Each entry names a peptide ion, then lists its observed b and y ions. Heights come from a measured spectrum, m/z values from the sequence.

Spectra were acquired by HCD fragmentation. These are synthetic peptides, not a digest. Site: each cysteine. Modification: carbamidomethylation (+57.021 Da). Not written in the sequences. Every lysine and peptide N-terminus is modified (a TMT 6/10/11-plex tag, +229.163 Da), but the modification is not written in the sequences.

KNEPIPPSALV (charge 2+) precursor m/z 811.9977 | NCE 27
(231.170,20) <y2>;
(486.292,20) <y5>;
(520.829,340) <b5^2>;
(569.355,140) <b6^2>;
(583.345,1000) <y6>;
(587.428,20) <b1>;
(661.398,160) <b8^2>;
(696.916,420) <b9^2>;
(753.458,480) <b10^2>;
(793.482,20) <y8>;
(830.514,100) <b3>;
(927.566,20) <b4>;
(1040.651,760) <b5>

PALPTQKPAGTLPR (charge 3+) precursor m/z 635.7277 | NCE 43
(175.119,410) <y1>;
(272.172,240) <y2>;
(327.223,80) <b1>;
(385.256,70) <y3>;
(398.260,1000) <b2>;
(511.344,700) <b3>;
(534.840,50) <y8^2>;
(543.325,100) <y5>;
(597.884,190) <b7^2>;
(598.869,60) <y9^2>;
(608.397,20) <b4>;
(614.362,130) <y6>;
(649.393,30) <y10^2>;
(681.929,30) <b9^2>;
(697.919,270) <y11^2>;
(709.445,50) <b5>;
(710.440,80) <b10^2>;
(711.415,510) <y7>;
(754.462,60) <y12^2>;
(760.964,30) <b11^2>;
(817.506,20) <b12^2>;
(837.503,70) <b6>;
(1068.673,40) <y8>;
(1297.779,30) <y10>;
(1394.832,180) <y11>;
(1578.953,20) <y13>

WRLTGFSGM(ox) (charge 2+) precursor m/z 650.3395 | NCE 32
(166.053,790) <y1>;
(223.075,420) <y2>;
(310.107,240) <y3>;
(393.745,80) <b4^2>;
(416.250,120) <b1>;
(422.256,80) <b5^2>;
(495.790,220) <b6^2>;
(514.197,40) <y5>;
(539.306,480) <b7^2>;
(567.817,1000) <b8^2>;
(572.351,100) <b2>;
(615.244,50) <y6>;
(685.435,50) <b3>;
(728.328,40) <y7>;
(786.482,70) <b4>;
(843.504,110) <b5>;
(884.429,70) <y8>;
(990.572,270) <b6>;
(1134.626,290) <b8>

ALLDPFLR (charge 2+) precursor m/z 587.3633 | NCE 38
(175.119,160) <y1>;
(288.203,20) <y2>;
(301.207,110) <b1>;
(414.291,100) <b2>;
(527.375,80) <b3>;
(532.324,1000) <y4>;
(642.402,630) <b4>;
(739.455,10) <b5>;
(886.524,30) <b6>

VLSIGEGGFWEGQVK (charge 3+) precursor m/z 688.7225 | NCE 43
(329.239,500) <b1>;
(376.276,1000) <y1>;
(442.323,340) <b2>;
(475.344,540) <y2>;
(529.355,570) <b3>;
(603.403,100) <y3>;
(642.439,220) <b4>;
(660.424,540) <y4>;
(699.460,210) <b5>;
(789.467,150) <y5>;
(828.503,150) <b6>;
(885.524,160) <b7>;
(942.546,550) <b8>;
(1089.614,150) <b9>

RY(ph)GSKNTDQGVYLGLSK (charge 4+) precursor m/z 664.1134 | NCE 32
(288.700,30) <y3^2>;
(373.752,30) <y5^2>;
(376.276,270) <y1>;
(463.308,610) <y2>;
(487.581,360) <b8^3>;
(530.268,60) <b9^3>;
(549.275,190) <b10^3>;
(576.392,200) <y3>;
(582.298,630) <b11^3>;
(633.413,1000) <y4>;
(636.652,950) <b12^3>;
(674.347,490) <b13^3>;
(693.354,400) <b14^3>;
(730.869,210) <b8^2>;
(731.049,30) <b15^3>;
(746.497,200) <y5>;
(794.898,40) <b9^2>;
(823.409,110) <b10^2>;
(872.943,270) <b11^2>;
(909.561,120) <y6>;
(954.474,240) <b12^2>;
(1011.017,30) <b13^2>;
(1039.527,110) <b14^2>;
(1193.709,20) <y9>

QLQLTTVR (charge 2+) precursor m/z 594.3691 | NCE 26
(175.119,1000) <y1>;
(274.187,90) <y2>;
(358.229,440) <b1>;
(375.235,60) <y3>;
(471.313,220) <b2>;
(589.367,200) <y5>;
(599.371,240) <b3>;
(712.456,220) <b4>;
(717.425,250) <y6>;
(813.503,280) <b5>;
(830.509,640) <y7>;
(914.551,380) <b6>;
(1013.619,440) <b7>

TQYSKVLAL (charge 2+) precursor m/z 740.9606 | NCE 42
(132.102,20) <y1>;
(203.139,50) <y2>;
(331.218,630) <b1>;
(459.276,630) <b2>;
(533.818,1000) <b5^2>;
(583.353,770) <b6^2>;
(622.340,360) <b3>;
(639.895,460) <b7^2>;
(675.413,130) <b8^2>;
(709.372,300) <b4>;
(772.549,80) <y5>;
(859.581,130) <y6>;
(1022.645,80) <y7>;
(1066.630,30) <b5>;
(1150.703,50) <y8>;
(1165.698,30) <b6>